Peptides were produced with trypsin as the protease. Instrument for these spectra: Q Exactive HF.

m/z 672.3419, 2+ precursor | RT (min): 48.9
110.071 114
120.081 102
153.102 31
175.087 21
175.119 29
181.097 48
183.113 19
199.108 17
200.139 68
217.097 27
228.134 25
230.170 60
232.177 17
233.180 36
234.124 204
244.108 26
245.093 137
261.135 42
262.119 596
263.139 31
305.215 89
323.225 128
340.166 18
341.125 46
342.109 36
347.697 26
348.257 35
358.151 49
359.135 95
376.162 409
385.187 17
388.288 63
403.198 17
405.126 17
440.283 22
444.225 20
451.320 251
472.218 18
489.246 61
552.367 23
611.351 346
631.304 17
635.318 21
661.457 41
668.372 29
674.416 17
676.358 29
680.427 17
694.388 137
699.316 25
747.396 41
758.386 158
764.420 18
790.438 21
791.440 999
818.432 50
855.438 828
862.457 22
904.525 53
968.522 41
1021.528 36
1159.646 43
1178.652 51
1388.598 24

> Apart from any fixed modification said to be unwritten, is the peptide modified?
Yes: oxidation on M6, carbamidomethylation on C7 and a TMTpro tag on K8.

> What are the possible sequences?
NFNLPM[Oxidation]C[Carbamidomethyl]K[TMTpro] 99%

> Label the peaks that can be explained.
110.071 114 ?
120.081 102 imm. F
153.102 31 ?
175.087 21 ?
175.119 29 ?
181.097 48 ?
183.113 19 ?
199.108 17 ?
200.139 68 internal-NL-CO
217.097 27 ?
228.134 25 internal-NL
230.170 60 ?
232.177 17 ?
233.180 36 ?
234.124 204 a2
244.108 26 b2-H2O
245.093 137 b2-NH3
261.135 42 ?
262.119 596 b2
263.139 31 ?
305.215 89 whole tag
323.225 128 ?
340.166 18 ?
341.125 46 ?
342.109 36 ?
347.697 26 ?
348.257 35 ?
358.151 49 b3-H2O
359.135 95 b3-NH3
376.162 409 b3
385.187 17 ?
388.288 63 ?
403.198 17 ?
405.126 17 internal-PM[Oxidation]C[Carbamidomethyl]
440.283 22 ?
444.225 20 ?
451.320 251 y1
472.218 18 b4-NH3
489.246 61 b4
552.367 23 ?
611.351 346 y2
631.304 17 ?
635.318 21 ?
661.457 41 ?
668.372 29 ?
674.416 17 ?
676.358 29 ?
680.427 17 ?
694.388 137 y3-CH4SO
699.316 25 ?
747.396 41 ?
758.386 158 y3
764.420 18 ?
790.438 21 ?
791.440 999 y4-CH4SO
818.432 50 ?
855.438 828 y4
862.457 22 ?
904.525 53 y5-CH4SO
968.522 41 y5
1021.528 36 ?
1159.646 43 ?
1178.652 51 ?
1388.598 24 ?

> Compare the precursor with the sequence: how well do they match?
Calculation gives m/z 672.3422, hence an error of -0.4 ppm.

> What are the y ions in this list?
y1, y2, y3, y4 and y5.

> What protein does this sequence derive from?
Succinyl-CoA:3-ketoacid coenzyme A transferase 1, mitochondrial (Oxct1, B2GV06), residues 229 to 236.